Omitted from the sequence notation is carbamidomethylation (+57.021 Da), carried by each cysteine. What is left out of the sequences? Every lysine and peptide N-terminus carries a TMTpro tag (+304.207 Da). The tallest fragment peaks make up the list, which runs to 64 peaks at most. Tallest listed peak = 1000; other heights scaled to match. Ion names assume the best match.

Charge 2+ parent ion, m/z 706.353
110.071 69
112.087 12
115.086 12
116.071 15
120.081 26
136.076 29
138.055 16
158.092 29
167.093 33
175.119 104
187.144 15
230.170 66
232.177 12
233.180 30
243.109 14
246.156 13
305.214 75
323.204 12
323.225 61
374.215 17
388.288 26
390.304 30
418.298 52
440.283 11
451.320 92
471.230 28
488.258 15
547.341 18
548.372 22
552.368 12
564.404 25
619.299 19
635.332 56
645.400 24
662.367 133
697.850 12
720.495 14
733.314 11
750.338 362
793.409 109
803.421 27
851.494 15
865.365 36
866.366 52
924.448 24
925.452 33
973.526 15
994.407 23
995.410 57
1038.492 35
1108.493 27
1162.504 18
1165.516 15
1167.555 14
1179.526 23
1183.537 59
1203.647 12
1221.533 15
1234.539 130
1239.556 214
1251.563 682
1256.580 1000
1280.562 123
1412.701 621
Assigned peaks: R-NH3 immonium (112.087), y1-NH3 (158.092), y1 (175.119), y2 (246.156), intact tag (305.214), y3 (374.215), a1 (390.304), b1 (418.298), y4-NH3 (471.230), y4 (488.258), b2 (547.341), y5 (619.299), b3 (662.367), y6-NH3 (733.314), y6 (750.338), b4 (793.409), y7 (865.365), b5 (924.448), y8 (994.407), b6 (1038.492)
Proposed peptides:
#1 IEDMMNQAR	99%
Mods: only the fixed ones
Calculated monoisotopic mass: 1410.6920 Da
Bond coverage: 8 of 8
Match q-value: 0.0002
Precursor neutral mass: 1410.691 Da

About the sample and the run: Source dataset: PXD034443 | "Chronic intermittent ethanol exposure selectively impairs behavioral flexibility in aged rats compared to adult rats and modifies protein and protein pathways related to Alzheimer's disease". The sample under study is from Rattus norvegicus. Sample details: material: hippocampus; time: young adult (8 weeks old at start); tmt mix: ethanol gavage and water gavage rats; fraction: 23. Digestion enzyme: trypsin. The instrument in this experiment was Q Exactive HF.